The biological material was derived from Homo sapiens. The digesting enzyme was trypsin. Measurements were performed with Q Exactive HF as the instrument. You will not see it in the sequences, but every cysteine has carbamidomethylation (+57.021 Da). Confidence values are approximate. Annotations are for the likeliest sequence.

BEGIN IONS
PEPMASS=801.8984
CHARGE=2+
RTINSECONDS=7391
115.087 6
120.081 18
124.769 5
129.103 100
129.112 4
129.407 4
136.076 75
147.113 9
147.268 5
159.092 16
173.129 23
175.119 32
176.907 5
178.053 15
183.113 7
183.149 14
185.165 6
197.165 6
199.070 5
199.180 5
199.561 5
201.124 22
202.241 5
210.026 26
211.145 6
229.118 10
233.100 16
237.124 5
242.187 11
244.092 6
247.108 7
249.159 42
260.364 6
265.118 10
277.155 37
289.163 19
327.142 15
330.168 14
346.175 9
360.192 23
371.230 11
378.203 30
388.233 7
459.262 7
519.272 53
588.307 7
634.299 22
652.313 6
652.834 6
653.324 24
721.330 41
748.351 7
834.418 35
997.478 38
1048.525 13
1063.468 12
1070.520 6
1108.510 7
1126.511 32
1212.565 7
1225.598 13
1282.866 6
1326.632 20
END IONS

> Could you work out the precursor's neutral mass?
A neutral mass of 1601.782 Da follows from (m/z − 1.00728) × 2.

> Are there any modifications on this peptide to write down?
Yes, this peptide carries deamidation on N9.

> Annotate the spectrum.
[(175.12, "y1"), (289.16, "y3"), (388.23, "y4"), (519.27, "y5"), (634.30, "y6"), (721.33, "y7"), (834.42, "y8"), (997.48, "y9"), (1126.51, "y10"), (1225.60, "y11"), (1326.63, "y12"), (277.16, "b2"), (378.20, "b3"), (1108.51, "y10-H2O"), (360.19, "b3-H2O"), (459.26, "b4-H2O"), (588.31, "b5-H2O"), (249.16, "a2"), (173.13, "internal TV-CO"), (183.11, "internal TV-H2O"), (201.12, "internal TV"), (229.12, "internal VE"), (237.12, "internal YT-CO"), (247.11, "internal YT-H2O"), (265.12, "internal YT"), (330.17, "internal TVE"), (136.08, "imm(Y)")]

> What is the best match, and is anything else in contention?
LYTVEYLSN(+0.98)MVGGR (secure)

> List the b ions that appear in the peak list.
b2 and b3.

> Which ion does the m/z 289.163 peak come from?
What appears at m/z 289.163 is y3, namely the last 3 residues (GGR), charge 1+.